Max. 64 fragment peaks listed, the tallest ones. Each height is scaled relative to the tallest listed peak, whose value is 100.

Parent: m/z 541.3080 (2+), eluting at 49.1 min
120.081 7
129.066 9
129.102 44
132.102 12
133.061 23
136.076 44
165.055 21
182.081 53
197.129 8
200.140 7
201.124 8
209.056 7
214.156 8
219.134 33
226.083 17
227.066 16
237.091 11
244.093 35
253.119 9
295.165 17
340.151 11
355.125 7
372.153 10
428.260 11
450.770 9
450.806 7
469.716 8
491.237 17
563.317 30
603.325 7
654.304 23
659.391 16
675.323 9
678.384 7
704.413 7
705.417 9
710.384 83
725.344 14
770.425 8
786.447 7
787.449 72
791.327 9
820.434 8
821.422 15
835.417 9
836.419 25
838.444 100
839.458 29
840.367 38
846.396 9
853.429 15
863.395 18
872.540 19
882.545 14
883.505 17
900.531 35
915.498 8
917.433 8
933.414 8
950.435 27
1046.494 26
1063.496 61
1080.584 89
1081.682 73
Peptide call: KKVTAMQLY
Estimated confidence: 0.90
Competing matches: -
Mods: none
Molecular formula: C49H84N12O13S
Monoisotopic mass: 1080.6002 Da
Share of listed intensity explained: 20%
Backbone bonds with an ion: 3 of 8
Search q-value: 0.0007
From protein: Desmoplakin (DSP, P15924)
Residues: 1973-1981
Order not shown by the fragments: K1-M6
Peak annotations: imm(Y) 136.08, y1 182.08, y2 295.17, b8++ 450.77, b6 659.39, b7-NH3 770.43, b7 787.45, a8 872.54, b8-NH3 883.51, b8 900.53
Another precursor seems to contribute: DQQFRTSSL (2+), giving y1 132.10, y2 219.13, b2 244.09, b3 372.15, y5 563.32, b5 675.32, y6 710.38, y7 838.44, b7 863.40, b8 950.44

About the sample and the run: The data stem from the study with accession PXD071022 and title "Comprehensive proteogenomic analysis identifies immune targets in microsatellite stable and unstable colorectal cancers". Source species: Homo sapiens. The sample: material: primary tumor tissue (colon); clinical group: colorectal adenocarcinoma; extract: HLA class I peptides (W6/32 immunoprecipitation). No protease was added before measurement. Spectrometer: Orbitrap Ascend.